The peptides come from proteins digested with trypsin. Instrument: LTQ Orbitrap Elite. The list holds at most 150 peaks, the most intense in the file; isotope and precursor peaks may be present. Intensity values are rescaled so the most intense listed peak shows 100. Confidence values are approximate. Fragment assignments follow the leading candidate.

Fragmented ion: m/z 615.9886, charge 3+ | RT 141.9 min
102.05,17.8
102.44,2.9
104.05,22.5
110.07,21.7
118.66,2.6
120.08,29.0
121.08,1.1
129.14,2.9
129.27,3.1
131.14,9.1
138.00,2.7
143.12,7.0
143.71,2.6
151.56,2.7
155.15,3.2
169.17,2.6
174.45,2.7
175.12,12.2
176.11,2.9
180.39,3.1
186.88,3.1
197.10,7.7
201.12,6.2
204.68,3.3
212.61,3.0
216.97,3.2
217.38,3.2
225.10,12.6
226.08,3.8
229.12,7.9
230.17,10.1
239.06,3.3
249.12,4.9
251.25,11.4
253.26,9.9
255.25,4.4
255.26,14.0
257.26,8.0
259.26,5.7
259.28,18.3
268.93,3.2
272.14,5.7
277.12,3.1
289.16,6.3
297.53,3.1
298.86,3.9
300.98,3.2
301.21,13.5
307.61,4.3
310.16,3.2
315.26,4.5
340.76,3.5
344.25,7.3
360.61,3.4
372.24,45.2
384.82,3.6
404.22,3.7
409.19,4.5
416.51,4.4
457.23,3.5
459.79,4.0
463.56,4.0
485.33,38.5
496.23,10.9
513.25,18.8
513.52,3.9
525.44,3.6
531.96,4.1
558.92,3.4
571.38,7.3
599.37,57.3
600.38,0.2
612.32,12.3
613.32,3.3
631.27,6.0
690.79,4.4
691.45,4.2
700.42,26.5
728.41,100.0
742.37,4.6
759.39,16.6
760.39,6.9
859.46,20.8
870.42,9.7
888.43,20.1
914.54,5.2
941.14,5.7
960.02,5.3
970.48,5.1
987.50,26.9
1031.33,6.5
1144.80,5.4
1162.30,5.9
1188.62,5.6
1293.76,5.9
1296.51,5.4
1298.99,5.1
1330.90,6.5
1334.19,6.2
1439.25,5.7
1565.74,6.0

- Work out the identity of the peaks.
  175.12 y1
289.16 y2
513.25 y4
612.32 y5
759.39 y6
888.43 y7
987.50 y8
301.21 b1
372.24 b2
485.33 b3
599.37 b4
728.41 b5
859.46 b6
272.14 y2-NH3
409.19 y3-NH3
496.23 y4-NH3
742.37 y6-NH3
870.42 y7-H2O
970.48 y8-NH3
344.25 a2
571.38 a4
700.42 a5
197.10 internal SH-CO
201.12 internal VE-CO
225.10 internal SH
229.12 internal VE
249.12 internal EF-CO
277.12 internal EF
102.05 E immonium
104.05 M immonium
110.07 H immonium
120.08 F immonium
230.17 whole tag
129.14 reporter ion
131.14 reporter ion
121.08 F immonium isotope
600.38 b4 isotope
613.32 y5 isotope
760.39 y6 isotope

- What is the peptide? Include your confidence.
  (+229.16)-AALNEMVEFVSHNR
Assignment confidence: very high, 99%
Lower-ranked matches: none in contention